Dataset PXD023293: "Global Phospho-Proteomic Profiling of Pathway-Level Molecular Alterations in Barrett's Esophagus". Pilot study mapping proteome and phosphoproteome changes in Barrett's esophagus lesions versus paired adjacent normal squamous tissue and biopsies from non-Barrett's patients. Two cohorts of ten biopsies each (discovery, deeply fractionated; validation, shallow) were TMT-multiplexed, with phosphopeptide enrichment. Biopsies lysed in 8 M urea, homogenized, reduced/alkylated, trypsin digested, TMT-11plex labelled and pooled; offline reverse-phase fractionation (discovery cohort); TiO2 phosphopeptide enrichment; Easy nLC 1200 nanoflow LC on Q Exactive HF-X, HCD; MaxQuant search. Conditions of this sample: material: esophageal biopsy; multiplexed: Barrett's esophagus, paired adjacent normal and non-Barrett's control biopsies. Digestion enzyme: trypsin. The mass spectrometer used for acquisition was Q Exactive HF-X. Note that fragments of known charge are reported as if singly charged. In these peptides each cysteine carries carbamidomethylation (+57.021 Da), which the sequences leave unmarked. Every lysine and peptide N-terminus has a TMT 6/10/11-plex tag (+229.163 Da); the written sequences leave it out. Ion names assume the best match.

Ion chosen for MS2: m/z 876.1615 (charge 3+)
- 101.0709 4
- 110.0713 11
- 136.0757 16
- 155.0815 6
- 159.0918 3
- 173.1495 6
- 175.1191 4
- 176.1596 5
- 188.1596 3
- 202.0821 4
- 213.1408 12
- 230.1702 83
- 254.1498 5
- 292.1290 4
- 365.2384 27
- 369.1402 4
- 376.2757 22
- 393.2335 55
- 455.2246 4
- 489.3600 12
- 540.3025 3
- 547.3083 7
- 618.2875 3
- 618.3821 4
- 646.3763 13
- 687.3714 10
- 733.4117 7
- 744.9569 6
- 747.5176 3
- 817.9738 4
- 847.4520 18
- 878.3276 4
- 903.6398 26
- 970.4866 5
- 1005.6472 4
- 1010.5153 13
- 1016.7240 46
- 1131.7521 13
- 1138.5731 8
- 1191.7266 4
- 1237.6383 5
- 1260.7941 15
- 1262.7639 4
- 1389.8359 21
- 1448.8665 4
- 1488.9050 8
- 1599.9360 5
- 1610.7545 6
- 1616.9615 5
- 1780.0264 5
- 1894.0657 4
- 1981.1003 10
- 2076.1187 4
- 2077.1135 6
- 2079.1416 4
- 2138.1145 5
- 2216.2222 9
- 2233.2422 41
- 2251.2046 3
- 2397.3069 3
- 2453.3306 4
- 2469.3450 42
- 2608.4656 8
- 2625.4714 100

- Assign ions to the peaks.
  376.2757 is y1; 489.3600 is y2; 903.6398 is y4; 1016.7240 is y5; 1131.7521 is y6; 1260.7941 is y7; 1389.8359 is y8; 1488.9050 is y9; 744.9569 is y9(2+); 1616.9615 is y10; 1780.0264 is y11; 1894.0657 is y12; 1981.1003 is y13; 393.2335 is b1; 547.3083 is b3; 646.3763 is b4; 733.4117 is b5; 847.4520 is b6; 1010.5153 is b7; 1138.5731 is b8; 1237.6383 is b9; 1610.7545 is b12; 2138.1145 is b15; 2251.2046 is b16; 1599.9360 is y10-NH3; 2216.2222 is y16-H2O; 365.2384 is a1; 618.3821 is a4; 155.0815 is int. PG; 202.0821 is int. SN; 254.1498 is int. PGV; 292.1290 is int. YQ; 455.2246 is int. PGVSN; 618.2875 is int. PGVSNY; 101.0709 is immonium Q; 136.0757 is immonium Y; 230.1702 is cleaved tag

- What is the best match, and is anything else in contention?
  YPGVSNYQVEEDIGKLK
ID confidence: 0.99
Alternatives: none

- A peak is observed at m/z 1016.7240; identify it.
  Peak at m/z 1016.7240, assigned y5: the last 5 residues (IGKLK), charge 1+.

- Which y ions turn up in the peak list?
  y1, y2, y4, y5, y6, y7, y8, y9, y10, y11, y12 and y13.

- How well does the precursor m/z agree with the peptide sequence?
  Against the calculated m/z of 876.1614, the error is +0.2 ppm.

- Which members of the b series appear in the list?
  b1, b3, b4, b5, b6, b7, b8, b9, b12, b15 and b16.